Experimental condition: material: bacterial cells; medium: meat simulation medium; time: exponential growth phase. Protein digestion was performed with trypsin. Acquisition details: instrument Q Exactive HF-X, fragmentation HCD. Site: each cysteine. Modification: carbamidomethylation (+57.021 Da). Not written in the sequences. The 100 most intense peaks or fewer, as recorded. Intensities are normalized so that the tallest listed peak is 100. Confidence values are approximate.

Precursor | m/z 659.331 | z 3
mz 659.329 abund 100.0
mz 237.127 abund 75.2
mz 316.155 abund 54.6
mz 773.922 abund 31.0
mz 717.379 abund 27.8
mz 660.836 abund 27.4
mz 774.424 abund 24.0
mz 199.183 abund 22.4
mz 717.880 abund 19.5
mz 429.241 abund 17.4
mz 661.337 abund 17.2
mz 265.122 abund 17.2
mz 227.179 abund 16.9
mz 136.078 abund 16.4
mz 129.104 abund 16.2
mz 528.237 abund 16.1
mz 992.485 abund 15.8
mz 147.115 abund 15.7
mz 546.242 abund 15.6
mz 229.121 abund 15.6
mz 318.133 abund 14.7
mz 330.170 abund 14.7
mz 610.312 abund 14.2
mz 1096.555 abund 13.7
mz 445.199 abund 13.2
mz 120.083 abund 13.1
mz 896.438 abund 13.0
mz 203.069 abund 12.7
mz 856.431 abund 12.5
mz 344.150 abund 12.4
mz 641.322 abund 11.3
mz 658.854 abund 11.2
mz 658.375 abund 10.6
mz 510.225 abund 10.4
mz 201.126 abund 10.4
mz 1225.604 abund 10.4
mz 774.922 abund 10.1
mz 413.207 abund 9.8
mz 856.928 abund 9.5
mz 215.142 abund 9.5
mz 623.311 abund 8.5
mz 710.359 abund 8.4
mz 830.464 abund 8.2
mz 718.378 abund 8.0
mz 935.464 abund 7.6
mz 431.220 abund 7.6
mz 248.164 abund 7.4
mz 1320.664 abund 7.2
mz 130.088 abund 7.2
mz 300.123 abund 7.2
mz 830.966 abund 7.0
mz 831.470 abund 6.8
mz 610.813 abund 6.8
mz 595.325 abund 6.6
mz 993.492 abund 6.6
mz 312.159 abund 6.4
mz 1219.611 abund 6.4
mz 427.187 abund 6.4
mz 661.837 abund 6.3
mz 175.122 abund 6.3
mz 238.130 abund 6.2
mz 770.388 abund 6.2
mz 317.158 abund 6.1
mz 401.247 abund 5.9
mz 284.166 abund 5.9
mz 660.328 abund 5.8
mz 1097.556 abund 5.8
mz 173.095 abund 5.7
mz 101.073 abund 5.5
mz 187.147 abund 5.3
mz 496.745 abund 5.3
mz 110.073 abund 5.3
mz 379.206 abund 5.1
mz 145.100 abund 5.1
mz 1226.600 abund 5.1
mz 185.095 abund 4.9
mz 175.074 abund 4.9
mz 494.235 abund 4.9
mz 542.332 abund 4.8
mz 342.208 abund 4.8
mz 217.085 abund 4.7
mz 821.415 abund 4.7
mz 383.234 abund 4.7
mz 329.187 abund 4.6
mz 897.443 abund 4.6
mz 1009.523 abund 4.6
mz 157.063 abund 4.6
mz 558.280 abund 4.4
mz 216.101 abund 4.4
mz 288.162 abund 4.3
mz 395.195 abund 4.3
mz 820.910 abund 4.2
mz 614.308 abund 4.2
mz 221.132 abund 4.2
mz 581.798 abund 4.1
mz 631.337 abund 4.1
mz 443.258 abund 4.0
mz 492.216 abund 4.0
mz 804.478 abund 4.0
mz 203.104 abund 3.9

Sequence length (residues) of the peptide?
Residues: 16.

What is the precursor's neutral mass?
1974.971 Da, calculated as (m/z − 1.00728) × 3.

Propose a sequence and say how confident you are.
TYATSNLESLWDEYKR (confidence 0.99)

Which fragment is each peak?
659.329 is precursor(3+); 237.127 is a(2); 265.122 is b(2); 136.078 is immonium Y; 330.170 is int(LES); 1096.555 is y(8); 896.438 is y(6); 856.431 is y(14)(2+); 1225.604 is y(9); 856.928 is y(14)(2+) 13C; 710.359 is y(5); 1320.664 is y(10)-18; 595.325 is y(4); 312.159 is int(LES-18); 175.122 is y(1); 238.130 is a(2) 13C; 770.388 is y(12)(2+); 1097.556 is y(8) 13C; 1226.600 is y(9) 13C; 821.415 is y(13)(2+) 13C; 897.443 is y(6) 13C; 1009.523 is y(7); 820.910 is y(13)(2+); 443.258 is int(LESL)

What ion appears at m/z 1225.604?
m/z 1225.604 is assigned as y(9), that is, the last 9 residues (ESLWDEYKR), charge 1+.

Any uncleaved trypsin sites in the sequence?
1, located after K15.